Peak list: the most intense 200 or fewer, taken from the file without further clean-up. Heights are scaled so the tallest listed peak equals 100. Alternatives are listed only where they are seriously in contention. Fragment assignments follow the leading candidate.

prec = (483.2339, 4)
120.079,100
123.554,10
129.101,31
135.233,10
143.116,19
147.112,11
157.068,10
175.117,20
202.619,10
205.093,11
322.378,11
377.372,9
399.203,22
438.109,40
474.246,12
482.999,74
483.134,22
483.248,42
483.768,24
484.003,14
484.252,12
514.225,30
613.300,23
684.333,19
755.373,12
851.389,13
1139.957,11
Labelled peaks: 175.117 (y1 +R), 399.203 (y3 +SH), 514.225 (y4 +D), 613.300 (y5 +V), 684.333 (y6 +A), 755.373 (y7 +A), 205.093 (b2 +FG), 120.079 (Imm-F)
Best hit: FGVSRQEQDQAAVDSHR [90%]
PTMs: none; Elemental formula: C79H124N28O29; Calculated monoisotopic mass: 1928.9089 Da; Share of listed intensity explained: 38%; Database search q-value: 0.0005; Precursor neutral mass: 1928.906 Da; Order not shown by the fragments: F1-G2, V3-Q10, S15-H16

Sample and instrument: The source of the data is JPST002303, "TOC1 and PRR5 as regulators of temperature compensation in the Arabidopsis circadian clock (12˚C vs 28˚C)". Material from Arabidopsis thaliana was analysed. The enzyme used for digestion was trypsin. Instrument: Orbitrap Exploris 480, HCD.